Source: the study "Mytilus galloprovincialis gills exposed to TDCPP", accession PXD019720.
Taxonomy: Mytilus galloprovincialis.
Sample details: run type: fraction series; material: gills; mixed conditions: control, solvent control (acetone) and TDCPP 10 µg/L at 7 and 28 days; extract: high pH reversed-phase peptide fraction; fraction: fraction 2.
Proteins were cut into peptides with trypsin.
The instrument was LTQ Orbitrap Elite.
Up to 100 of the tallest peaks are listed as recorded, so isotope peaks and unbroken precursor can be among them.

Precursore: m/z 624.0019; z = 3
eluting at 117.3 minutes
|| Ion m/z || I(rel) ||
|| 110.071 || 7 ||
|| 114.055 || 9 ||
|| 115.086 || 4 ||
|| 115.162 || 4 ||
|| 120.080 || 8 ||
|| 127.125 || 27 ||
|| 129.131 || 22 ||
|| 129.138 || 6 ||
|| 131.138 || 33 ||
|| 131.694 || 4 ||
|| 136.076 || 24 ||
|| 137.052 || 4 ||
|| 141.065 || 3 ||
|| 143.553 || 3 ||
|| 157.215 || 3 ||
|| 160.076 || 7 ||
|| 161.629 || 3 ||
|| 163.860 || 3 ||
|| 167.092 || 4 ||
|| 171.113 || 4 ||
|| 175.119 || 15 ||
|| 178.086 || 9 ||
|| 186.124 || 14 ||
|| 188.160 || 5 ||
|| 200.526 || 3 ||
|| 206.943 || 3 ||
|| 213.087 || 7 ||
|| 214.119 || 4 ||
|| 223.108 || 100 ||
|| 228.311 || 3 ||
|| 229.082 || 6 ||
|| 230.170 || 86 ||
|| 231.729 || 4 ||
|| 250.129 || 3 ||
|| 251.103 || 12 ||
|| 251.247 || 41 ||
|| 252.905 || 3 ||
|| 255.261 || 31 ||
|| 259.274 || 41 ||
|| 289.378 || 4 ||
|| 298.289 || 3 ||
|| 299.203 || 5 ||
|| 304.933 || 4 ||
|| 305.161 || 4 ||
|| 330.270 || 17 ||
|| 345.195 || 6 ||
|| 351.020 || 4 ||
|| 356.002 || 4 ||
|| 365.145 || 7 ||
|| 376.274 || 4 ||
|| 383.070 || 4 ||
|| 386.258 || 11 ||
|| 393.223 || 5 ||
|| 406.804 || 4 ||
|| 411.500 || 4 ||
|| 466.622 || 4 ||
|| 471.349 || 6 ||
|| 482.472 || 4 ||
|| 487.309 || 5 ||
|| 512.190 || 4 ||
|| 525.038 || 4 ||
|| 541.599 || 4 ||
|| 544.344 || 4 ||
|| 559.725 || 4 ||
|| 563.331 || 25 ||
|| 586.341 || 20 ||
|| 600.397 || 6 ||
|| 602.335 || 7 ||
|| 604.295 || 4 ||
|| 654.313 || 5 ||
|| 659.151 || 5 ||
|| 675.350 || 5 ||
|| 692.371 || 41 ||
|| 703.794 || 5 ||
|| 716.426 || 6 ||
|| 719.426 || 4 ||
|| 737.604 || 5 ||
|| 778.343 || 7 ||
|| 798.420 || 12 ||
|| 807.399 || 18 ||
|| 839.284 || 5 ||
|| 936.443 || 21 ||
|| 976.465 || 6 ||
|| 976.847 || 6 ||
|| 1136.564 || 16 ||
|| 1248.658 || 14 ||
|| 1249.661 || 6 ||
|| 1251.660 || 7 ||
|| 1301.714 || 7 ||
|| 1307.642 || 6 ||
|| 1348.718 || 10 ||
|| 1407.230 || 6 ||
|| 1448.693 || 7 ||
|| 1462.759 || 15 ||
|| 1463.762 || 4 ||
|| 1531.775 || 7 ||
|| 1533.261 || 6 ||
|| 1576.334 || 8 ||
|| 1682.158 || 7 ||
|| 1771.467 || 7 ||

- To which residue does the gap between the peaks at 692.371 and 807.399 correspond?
  The difference is 115.028, which corresponds to aspartate (D), residue mass 115.027.

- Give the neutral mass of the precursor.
  It comes to 1868.984 Da, via (m/z − 1.00728) × 3.

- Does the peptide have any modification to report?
  Yes. Modification(s): a TMT 6/10/11-plex tag on K6.

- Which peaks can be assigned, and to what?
  120.080 [immonium F]; 127.125 [reporter ion]; 129.131 [reporter ion]; 129.138 [reporter ion]; 131.138 [reporter ion]; 136.076 [immonium Y]; 175.119 [y1]; 223.108 [a2]; 230.170 [whole tag]; 251.103 [b2]; 305.161 [y2-NH3]; 365.145 [b3]; 393.223 [y3]; 563.331 [y5]; 602.335 [int K[TMT6plex]ED]; 675.350 [y6-NH3]; 692.371 [y6]; 807.399 [y7]; 936.443 [y8]; 1531.775 [b12-NH3]

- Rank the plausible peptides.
  SYNVLK[TMT6plex]EDEGIAFR, high

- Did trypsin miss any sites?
  1; cleavage was missed after K6.

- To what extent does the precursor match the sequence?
  The m/z should be 624.0018 in theory, so the error is +0.2 ppm.

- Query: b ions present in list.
  b2 and b3.